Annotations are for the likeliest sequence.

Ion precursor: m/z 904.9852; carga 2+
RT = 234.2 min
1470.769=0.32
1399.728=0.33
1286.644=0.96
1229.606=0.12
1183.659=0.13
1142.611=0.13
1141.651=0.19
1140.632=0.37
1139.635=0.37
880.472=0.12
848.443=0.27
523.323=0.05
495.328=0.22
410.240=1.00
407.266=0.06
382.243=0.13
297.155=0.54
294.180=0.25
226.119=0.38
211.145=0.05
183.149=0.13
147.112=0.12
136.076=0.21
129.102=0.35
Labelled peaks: 129.102 (y1-H2O+), 136.076 (immonium Y), 147.112 (y1+), 183.149 (a2+), 211.145 (b2+), 226.119 (internal PQ), 294.180 (y2+), 297.155 (internal PQA), 382.243 (a4+), 407.266 (y3+), 410.240 (b4+), 495.328 (a5+), 523.323 (b5+), 848.443 (y15++), 880.472 (y7+), 1229.606 (y10+), 1286.644 (y11+), 1399.728 (y12+), 1470.769 (y13+)
Best candidate: LPQALGSYVMENVLFK (confident)
PTMs: none | Chemical formula: C84H133N19O23S | Precursor error: +0.9 ppm | Backbone bonds with an ion: 10 of 15 | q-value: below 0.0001 | Source protein: 2-methylcitrate dehydratase (prpD, Q88KF2) | Neutral mass: 1807.956 Da | Order not shown by the fragments: S7-V9, M10-V13

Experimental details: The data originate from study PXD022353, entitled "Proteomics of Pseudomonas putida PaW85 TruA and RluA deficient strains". Organism(s): Pseudomonas putida KT2440. Sample conditions: strain: PaW85 (KT2440 isogenic); material: whole cells; genotype: wild type; medium: M9 glucose + casamino acids; time: mid-log phase. Enzymatic digestion was performed using trypsin. Instrument: LTQ Orbitrap XL.